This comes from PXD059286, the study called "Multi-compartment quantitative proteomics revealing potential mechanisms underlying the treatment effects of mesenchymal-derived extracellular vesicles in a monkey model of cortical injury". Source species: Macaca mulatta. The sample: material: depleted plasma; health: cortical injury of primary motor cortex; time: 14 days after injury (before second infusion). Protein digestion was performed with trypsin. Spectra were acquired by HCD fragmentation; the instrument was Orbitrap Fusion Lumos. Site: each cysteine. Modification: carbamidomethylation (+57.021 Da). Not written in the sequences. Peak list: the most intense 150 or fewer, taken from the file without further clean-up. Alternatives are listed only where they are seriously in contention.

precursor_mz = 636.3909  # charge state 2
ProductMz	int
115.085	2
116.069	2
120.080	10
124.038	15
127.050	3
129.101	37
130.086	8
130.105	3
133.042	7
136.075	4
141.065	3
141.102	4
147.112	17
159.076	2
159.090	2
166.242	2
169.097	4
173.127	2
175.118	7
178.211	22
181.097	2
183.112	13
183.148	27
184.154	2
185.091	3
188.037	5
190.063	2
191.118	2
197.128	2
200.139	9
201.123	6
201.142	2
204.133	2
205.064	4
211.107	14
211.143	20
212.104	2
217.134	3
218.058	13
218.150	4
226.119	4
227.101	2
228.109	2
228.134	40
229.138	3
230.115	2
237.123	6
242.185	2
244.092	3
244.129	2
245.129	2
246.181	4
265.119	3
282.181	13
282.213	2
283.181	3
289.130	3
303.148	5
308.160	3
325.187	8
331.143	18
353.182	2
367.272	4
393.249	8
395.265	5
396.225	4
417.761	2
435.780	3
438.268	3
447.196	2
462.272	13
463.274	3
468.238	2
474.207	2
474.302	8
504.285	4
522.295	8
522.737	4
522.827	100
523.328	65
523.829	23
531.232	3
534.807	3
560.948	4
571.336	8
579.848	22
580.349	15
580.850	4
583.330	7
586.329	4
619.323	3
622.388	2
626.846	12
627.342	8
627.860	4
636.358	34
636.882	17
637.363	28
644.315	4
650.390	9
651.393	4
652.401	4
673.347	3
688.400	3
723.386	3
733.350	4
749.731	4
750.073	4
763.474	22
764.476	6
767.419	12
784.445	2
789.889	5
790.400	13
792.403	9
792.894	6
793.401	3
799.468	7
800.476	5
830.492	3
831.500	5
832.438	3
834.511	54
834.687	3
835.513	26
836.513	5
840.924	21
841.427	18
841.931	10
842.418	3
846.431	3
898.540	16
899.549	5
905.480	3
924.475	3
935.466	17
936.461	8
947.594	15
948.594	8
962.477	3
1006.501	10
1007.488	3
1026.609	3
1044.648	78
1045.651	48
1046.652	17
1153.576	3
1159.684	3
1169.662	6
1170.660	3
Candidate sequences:
#1 INPLALKEFVK: almost certain
PTMs: none; Elemental formula: C61H102N14O15; Monoisotopic mass: 1270.7649 Da; Bond coverage: 10 of 10; Observed mass: 1270.767 Da; Order taken from the database: none
Interpreted peaks:
* 120.080 = F immonium
* 129.101 = y1-H2O
* 130.086 = y1-NH3
* 130.105 = y1-H2O M+1
* 147.112 = y1
* 183.148 = internal-PL-CO
* 184.154 = internal-PL-CO M+1
* 200.139 = a2
* 201.142 = a2 M+1
* 211.107 = b2-NH3
* 211.143 = internal-PL
* 212.104 = internal-NP
* 228.134 = b2
* 229.138 = b2 M+1
* 242.185 = internal-LK
* 246.181 = y2
* 282.181 = internal-PLA
* 283.181 = internal-PLA M+1
* 308.160 = b3-NH3
* 325.187 = b3
* 393.249 = y3
* 395.265 = internal-PLAL
* 396.225 = internal-NPLA
* 417.761 = y7++
* 438.268 = b4
* 474.302 = y8++
* 504.285 = y4-H2O
* 522.295 = y4
* 522.827 = y9++
* 523.328 = y9++ M+1
* 523.829 = y9++ M+2
* 571.336 = y10-NH3++
* 579.848 = y10++
* 580.349 = y10++ M+1
* 580.850 = y10++ M+2
* 622.388 = b6
* 650.390 = y5
* 651.393 = y5 M+1
* 652.401 = internal-PLALKE
* 763.474 = y6
* 764.476 = y6 M+1
* 834.511 = y7
* 835.513 = y7 M+1
* 836.513 = y7 M+2
* 947.594 = y8
* 948.594 = y8 M+1
* 1026.609 = b9
* 1044.648 = y9
* 1045.651 = y9 M+1
* 1046.652 = y9 M+2